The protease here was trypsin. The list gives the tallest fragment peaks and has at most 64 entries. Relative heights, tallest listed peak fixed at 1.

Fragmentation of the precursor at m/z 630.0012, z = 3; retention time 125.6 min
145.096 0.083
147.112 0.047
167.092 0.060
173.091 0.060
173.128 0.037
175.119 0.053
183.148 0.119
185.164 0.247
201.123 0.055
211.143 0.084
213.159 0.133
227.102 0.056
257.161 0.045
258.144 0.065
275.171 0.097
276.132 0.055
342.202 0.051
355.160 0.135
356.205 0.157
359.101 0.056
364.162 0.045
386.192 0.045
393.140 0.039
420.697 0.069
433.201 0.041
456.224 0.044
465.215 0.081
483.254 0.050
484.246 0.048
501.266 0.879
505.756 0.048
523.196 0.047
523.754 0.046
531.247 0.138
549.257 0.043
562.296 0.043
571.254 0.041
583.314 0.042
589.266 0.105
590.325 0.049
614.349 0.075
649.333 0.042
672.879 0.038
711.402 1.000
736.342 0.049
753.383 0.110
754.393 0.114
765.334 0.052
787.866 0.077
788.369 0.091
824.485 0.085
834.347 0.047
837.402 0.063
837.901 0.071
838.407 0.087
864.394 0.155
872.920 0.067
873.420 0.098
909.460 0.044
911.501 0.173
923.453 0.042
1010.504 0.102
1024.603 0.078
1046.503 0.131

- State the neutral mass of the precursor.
  Neutral mass: 1886.982 Da; formula: (m/z − 1.00728) × 3.

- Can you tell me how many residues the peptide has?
  Peptide length = 16 residues.

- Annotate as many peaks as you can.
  [(147.112, "y1 +K"), (275.171, "y2 +Q"), (501.266, "y4 +PE"), (614.349, "y5 +L"), (711.402, "y6 +P"), (356.205, "y6 2+"), (824.485, "y7 +L"), (1024.603, "y9 +LS"), (213.159, "b2 +LV"), (342.202, "b3 +E"), (589.266, "b5 +SC(+57.02)"), (864.394, "b7 +FQ"), (257.161, "y2-H2O"), (258.144, "y2-NH3"), (483.254, "y4-H2O"), (484.246, "y4-NH3"), (571.254, "b5-H2O"), (1046.503, "b9-H2O"), (185.164, "a2"), (173.128, "LS-CO internal"), (183.148, "LP-CO internal"), (201.123, "LS internal"), (211.143, "LP internal"), (227.102, "PE internal"), (276.132, "FQ internal"), (355.160, "PEQ internal"), (523.196, "SC(+57.02)FQ internal")]

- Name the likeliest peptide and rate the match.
  LVESC(+57.02)FQLSLPLPEQK
Posterior probability: 99%

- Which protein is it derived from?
  Protein TPLATE (TPLATE, F4J8D3), residues 462 to 477; number of other genes with the same peptide: 1.

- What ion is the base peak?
  m/z 711.402 is labelled y6, which refers to the last 6 residues (PLPEQK), charge 1+.

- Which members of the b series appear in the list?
  b2, b3, b5 and b7.